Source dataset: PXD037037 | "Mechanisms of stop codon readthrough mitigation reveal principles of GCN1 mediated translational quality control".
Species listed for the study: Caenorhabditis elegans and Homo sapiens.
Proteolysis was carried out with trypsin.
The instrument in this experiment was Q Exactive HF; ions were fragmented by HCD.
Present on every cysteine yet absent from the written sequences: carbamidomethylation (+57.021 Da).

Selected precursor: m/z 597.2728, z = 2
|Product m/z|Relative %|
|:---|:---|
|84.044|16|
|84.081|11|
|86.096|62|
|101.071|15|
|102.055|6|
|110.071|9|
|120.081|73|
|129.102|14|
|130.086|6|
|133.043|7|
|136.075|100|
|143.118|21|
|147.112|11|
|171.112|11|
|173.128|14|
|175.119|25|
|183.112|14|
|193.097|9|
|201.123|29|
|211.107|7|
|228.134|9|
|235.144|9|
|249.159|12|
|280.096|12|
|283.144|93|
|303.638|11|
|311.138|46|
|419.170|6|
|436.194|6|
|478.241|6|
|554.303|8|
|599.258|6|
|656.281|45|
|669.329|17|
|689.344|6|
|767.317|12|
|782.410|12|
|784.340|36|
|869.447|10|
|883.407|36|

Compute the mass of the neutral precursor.
Result 1192.531 Da; calc: (m/z − 1.00728) × 2.

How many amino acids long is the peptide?
Residues: 9.

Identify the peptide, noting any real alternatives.
FYVQGYCTR
Match probability: 99%

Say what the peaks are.
imm Q-NH3 (84.044) | imm Q (101.071) | imm F (120.081) | imm C(cam) (133.043) | imm Y (136.075) | y1 (175.119) | internal VQ (228.134) | a2 (283.144) | b2 (311.138) | y3-NH3 (419.170) | y3 (436.194) | y4 (599.258) | y5 (656.281) | y6-NH3 (767.317) | y6 (784.340) | y7 (883.407)

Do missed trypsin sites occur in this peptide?
Zero.